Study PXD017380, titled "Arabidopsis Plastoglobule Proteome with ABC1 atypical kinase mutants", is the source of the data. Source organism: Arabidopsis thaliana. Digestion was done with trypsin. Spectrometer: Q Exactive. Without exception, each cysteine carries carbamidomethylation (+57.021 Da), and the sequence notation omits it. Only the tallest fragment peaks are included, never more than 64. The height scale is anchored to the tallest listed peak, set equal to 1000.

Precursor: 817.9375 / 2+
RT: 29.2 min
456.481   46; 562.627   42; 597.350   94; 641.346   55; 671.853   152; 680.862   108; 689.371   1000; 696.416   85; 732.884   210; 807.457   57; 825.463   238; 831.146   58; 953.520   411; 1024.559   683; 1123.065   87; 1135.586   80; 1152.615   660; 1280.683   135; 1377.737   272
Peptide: VASPQQAQEVH[+15.9949]VAVR (prob. 0.70) / another sequence or form (prob. 0.30)
Measured neutral mass: 1633.860 Da
Peak identities: 597.35 = y5, 680.86 = y12-NH3++, 689.37 = y12++, 696.42 = y6, 732.88 = y13++, 807.46 = y7-H2O, 825.46 = y7, 953.52 = y8, 1024.56 = y9, 1135.59 = y10-NH3, 1152.62 = y10, 1280.68 = y11, 1377.74 = y12